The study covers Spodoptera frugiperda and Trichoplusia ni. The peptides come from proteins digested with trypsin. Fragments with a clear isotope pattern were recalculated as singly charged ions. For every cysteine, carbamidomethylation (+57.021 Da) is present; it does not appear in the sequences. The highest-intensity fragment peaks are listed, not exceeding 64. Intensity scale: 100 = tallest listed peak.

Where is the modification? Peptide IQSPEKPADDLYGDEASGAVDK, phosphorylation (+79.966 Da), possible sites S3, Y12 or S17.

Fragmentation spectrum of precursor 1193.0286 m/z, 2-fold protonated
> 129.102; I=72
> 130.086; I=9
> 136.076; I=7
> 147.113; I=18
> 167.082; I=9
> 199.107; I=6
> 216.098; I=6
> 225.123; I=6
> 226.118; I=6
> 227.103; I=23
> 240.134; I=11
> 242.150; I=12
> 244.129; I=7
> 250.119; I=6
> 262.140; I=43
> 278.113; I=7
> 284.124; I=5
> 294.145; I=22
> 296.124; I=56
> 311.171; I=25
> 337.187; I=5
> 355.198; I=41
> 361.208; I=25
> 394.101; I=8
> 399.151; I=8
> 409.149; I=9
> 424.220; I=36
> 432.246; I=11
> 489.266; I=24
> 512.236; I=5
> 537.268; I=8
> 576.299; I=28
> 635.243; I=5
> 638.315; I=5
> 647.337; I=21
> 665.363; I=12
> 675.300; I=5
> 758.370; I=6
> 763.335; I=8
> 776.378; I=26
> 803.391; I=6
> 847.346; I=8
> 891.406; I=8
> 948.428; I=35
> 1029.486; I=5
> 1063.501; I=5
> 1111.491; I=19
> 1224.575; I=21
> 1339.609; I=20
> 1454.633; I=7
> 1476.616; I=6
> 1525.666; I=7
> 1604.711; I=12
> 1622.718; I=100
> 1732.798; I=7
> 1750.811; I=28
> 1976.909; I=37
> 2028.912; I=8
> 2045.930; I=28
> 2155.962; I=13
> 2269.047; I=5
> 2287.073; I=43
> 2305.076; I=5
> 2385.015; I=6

The modification is located at S3, i.e. IQS[+79.9663]PEKPADDLYGDEASGAVDK. The ion evidence from y16 at 1622.718, y17 at 1750.811 and y19 at 1976.909 matches a modified S3 and not a modification on Y12. The site that agrees with y10 at 948.428, y16 at 1622.718 and y19 at 1976.909 is S3 and not S17.

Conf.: 0.99
Fragment matches: y1-H2O (129.102); y1-NH3 (130.086); immonium Y (136.076); y1 (147.113); internal PE-CO (199.107); internal ASG (216.098); b2-NH3 (225.123); internal PE (227.103); b2 (242.150); y2-H2O (244.129); y2 (262.140); internal PAD (284.124); b3-H3PO4 (311.171); internal PEK-H2O (337.187); internal PEK (355.198); y3 (361.208); internal S[+79.9663]PE (394.101); internal PADD (399.151); b3 (409.149); y4 (432.246); y5 (489.266); internal PADDL (512.236); b5-H3PO4 (537.268); y6 (576.299); b5 (635.243); internal PEKPAD (638.315); y7 (647.337); b6-H3PO4 (665.363); internal PADDLY (675.300); y8-H2O (758.370); b6 (763.335); y8 (776.378); y9 (891.406); y10 (948.428); b10-H3PO4 (1063.501); y11 (1111.491); y12 (1224.575); y13 (1339.609); y14 (1454.633); y15 (1525.666); y16-H2O (1604.711); y16 (1622.718); y17-H2O (1732.798); y17 (1750.811); y19 (1976.909); y20-H3PO4 (2045.930)